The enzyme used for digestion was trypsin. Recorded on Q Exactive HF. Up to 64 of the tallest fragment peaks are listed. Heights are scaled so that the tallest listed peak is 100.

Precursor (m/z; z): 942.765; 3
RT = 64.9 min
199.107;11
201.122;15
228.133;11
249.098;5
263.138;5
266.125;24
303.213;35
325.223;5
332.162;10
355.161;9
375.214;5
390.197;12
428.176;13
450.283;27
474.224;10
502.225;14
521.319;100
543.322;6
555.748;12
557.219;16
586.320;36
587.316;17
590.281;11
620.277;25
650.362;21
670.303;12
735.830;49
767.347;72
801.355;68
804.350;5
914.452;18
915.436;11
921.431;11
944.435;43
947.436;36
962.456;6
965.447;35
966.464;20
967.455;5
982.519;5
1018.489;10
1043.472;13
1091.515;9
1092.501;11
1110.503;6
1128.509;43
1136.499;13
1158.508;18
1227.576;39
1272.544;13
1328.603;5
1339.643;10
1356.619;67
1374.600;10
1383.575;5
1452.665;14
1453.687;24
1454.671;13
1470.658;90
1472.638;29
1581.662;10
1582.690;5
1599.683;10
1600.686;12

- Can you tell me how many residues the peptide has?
  It has 23 residues.

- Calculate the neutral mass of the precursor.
  Taking the proton mass 1.00728 off the m/z and then multiplying by 3 gives 2825.273 Da.

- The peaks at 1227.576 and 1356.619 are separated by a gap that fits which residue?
  The separation is 129.043, consistent with glutamate (E) at residue mass 129.043.

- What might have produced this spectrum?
  1. HQPQEFPTYVEPTNDEIC(+47.98)EAFRK	good

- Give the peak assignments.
  int. PT: 199.107
b2-NH3: 249.098
int. YV: 263.138
b2: 266.125
y2: 303.213
int. PQE: 355.161
int. AFR: 375.214
int. PTND: 428.176
y3: 450.283
b8-H2O^2: 474.224
int. PQEF: 502.225
y4: 521.319
b9-H2O^2: 555.748
int. PTNDE: 557.219
int. PTYVE: 590.281
b5: 620.277
y5: 650.362
b11-NH3^2: 670.303
y12^2: 735.830
b6: 767.347
y6: 801.355
b8-H2O: 947.436
b8: 965.447
y8: 1043.472
b9-H2O: 1110.503
b9: 1128.509
y9: 1158.508
b10: 1227.576
y10: 1272.544
b11: 1356.619
y12: 1470.658
y13: 1599.683
y13+i: 1600.686

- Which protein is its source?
  Vitamin D-binding protein (GC, P02774), residues 128 to 150; the same sequence is also encoded elsewhere (other genes: 1).